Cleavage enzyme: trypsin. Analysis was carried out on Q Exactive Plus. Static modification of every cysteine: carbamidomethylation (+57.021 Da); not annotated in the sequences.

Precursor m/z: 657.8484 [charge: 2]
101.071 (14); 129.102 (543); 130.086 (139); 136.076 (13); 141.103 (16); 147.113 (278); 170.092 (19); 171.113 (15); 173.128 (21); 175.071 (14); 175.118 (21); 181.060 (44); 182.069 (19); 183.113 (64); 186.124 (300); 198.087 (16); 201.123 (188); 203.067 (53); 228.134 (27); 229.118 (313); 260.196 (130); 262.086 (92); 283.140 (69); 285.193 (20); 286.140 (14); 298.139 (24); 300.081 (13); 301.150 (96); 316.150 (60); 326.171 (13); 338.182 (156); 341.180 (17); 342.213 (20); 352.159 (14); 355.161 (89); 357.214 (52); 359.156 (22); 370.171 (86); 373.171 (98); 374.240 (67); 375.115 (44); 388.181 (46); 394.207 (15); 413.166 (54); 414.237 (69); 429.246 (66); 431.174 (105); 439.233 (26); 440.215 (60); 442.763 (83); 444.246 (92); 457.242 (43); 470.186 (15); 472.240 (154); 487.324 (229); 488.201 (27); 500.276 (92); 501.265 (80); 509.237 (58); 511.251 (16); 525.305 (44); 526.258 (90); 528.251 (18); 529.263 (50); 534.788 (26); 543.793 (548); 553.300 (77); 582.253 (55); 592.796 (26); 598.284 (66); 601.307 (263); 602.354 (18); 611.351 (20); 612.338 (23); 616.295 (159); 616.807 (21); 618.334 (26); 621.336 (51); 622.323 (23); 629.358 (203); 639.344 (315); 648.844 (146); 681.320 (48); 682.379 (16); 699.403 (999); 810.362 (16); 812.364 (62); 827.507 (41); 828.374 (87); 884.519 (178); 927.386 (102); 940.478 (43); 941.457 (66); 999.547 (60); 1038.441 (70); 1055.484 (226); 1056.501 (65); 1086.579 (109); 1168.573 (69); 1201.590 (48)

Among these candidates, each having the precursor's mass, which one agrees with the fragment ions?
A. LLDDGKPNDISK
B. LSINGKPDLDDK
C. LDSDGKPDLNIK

C
b and y ions that find a matching peak: 4 for A, 5 for B and 22 for C.

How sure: high
Marked peaks:
129.10	y1-H2O
130.09	y1-NH3
147.11	y1
175.07	int DS-CO
186.12	int GK
201.12	a2
203.07	int DS
228.13	int LN
229.12	b2
260.20	y2
298.14	b3-H2O
301.15	int DGK
316.15	b3
326.17	int PDL
341.18	int KPD
357.21	y3-NH3
374.24	y3
375.12	int DSDG
388.18	int SDGK
413.17	b4-H2O
431.17	b4
440.22	int PDLN
442.76	y8^2+
470.19	b5-H2O
487.32	y4
488.20	b5
500.28	y9^2+
528.25	b10^2+
534.79	y10-H2O^2+
543.79	y10^2+
553.30	int PDLNI
592.80	y11-NH3^2+
598.28	b6-H2O
601.31	y11^2+
602.35	y5
616.30	b6
648.84	precursor-H2O^2+
682.38	y6-NH3
699.40	y6
810.36	b8-H2O
828.37	b8
884.52	y8
941.46	b9
999.55	y9
1086.58	y10
1168.57	b11